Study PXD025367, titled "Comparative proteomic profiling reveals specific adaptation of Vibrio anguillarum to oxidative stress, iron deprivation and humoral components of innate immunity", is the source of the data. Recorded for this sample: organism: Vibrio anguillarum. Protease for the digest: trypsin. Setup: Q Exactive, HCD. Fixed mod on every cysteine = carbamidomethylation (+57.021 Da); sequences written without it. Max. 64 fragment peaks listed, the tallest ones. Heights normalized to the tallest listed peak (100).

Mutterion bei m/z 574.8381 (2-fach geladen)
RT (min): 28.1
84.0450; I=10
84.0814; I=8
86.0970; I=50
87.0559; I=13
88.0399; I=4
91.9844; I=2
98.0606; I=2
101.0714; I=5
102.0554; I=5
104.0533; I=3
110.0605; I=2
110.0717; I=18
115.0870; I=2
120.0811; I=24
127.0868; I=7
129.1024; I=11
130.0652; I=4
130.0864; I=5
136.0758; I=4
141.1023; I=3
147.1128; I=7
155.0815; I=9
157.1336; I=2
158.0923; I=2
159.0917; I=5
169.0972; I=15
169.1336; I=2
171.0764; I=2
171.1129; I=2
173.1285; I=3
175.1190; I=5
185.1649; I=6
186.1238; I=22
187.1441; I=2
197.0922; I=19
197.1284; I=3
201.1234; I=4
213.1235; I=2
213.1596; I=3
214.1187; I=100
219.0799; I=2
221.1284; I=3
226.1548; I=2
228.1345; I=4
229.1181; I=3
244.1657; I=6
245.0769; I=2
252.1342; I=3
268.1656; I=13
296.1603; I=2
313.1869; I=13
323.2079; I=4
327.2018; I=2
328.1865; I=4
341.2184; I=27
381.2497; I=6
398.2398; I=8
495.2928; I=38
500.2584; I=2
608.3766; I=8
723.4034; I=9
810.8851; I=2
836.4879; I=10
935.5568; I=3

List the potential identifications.
1) VNVLDLPGPPK (99%)

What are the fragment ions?
imm K-17 (84.0814), imm L/I (86.0970), imm N (87.0559), imm D (88.0399), PG-28 internal (127.0868), y1-18 (129.1024), y1-17 (130.0864), y1 (147.1128), PG internal (155.0815), VL-28 internal (185.1649), a2 (186.1238), b2-17 (197.0922), LD-28 internal (201.1234), VL internal (213.1596), b2 (214.1187), y2-18 (226.1548), LD internal (229.1181), y2 (244.1657), PGP internal (252.1342), LPG internal (268.1656), b3-17 (296.1603), b3 (313.1869), y3-18 (323.2079), NVL internal (327.2018), VLD internal (328.1865), y3 (341.2184), y4 (398.2398), y5 (495.2928), y6 (608.3766), y7 (723.4034), y8 (836.4879), y9 (935.5568)

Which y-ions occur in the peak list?
y1, y2, y3, y4, y5, y6, y7, y8 and y9.

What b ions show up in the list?
b2 and b3.